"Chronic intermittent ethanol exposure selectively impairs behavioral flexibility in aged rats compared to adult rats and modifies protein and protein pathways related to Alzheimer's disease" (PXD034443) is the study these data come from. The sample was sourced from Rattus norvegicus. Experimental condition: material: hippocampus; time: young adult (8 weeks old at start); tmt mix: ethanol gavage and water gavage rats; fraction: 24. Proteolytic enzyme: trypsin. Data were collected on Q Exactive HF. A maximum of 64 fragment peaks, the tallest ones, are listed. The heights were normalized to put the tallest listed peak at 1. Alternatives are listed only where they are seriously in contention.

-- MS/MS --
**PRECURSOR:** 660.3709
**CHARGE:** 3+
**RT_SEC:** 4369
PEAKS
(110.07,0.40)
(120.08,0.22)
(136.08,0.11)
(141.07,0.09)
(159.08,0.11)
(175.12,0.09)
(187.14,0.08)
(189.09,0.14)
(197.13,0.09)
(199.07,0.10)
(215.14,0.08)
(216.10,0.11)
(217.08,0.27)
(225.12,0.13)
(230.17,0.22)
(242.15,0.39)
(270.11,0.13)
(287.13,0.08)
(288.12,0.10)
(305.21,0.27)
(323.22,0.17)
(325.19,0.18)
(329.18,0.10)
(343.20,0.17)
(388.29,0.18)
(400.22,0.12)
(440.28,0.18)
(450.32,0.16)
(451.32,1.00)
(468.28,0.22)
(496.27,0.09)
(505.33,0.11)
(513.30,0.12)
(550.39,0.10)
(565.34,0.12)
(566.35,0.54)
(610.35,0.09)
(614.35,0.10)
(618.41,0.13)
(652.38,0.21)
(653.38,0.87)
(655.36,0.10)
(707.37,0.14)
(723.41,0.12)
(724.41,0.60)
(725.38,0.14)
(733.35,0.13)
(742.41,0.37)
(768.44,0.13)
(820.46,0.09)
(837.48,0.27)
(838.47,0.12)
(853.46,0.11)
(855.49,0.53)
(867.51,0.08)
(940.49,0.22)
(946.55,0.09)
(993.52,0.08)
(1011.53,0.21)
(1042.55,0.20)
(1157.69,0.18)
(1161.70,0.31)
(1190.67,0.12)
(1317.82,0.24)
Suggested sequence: LQTLATNLLASEASDK(tmtpro) (prob. 0.99)
Calculated monoisotopic mass: 1978.0907 Da; Precursor error: +0.1 ppm; Cleavages seen: 11 of 15; Protein: WD repeat-containing protein 7 (Wdr7, Q9ERH3); Protein positions: 648-663; Organism: Rattus norvegicus; Order not shown by the fragments: L1-Q2, L4-N7
Matched peaks:
y(1)	451.32
y(3)	653.38
y(4)	724.41
y(2)	566.35
b(8)	855.49
b(2)	242.15
b(7)	742.41
intact tag	305.21
SE internal	217.08
b(8)-H2O	837.48
y(6)	940.49
y(7)	1011.53
b(3)-H2O	325.19
b(3)	343.20
b(7)-NH3	725.38
SE-CO internal	189.09
b(2)-NH3	225.12
ASE-H2O internal	270.11
LATN internal	400.22
b(8)-NH3	838.47
TN internal	216.10
AS internal	159.08
y(5)	853.46
TNL internal	329.18
ASE internal	288.12
SE-H2O internal	199.07
AS-H2O internal	141.07
TL-H2O internal	197.13
b(6)-H2O	610.35
TL internal	215.14
TL-CO internal	187.14
ATN internal	287.13
y(7)-H2O	993.52